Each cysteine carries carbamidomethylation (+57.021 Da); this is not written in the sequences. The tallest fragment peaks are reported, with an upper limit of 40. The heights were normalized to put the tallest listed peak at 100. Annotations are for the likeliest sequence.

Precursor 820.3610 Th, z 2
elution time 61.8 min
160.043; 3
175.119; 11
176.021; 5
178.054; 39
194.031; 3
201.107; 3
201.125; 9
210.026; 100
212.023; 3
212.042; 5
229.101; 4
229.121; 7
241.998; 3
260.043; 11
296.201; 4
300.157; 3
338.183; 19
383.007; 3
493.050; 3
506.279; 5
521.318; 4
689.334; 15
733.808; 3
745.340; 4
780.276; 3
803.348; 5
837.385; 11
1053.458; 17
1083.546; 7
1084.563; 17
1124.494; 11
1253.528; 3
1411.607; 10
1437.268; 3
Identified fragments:
175.12 y1+ +R
506.28 y4+ +MSL
837.39 y7+ +SED
1053.46 y9+ +SE
1124.49 y10+ +A
1253.53 y11+ +E
1411.61 y13+ +GT
229.12 b2+ +VE
803.35 b8+
201.13 a2+
Sequence: VEGTEASESEDMSLR 99%
Theoretical neutral mass: 1638.7043 Da
Share of listed intensity explained: 25%
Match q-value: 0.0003
Neutral mass: 1638.707 Da
Stretches of unproven order: V1-E2, G3-T4, S7-E8, S9-D11, M12-L14

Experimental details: Enzyme used for proteolysis: trypsin. For these measurements the instrument was Q Exactive.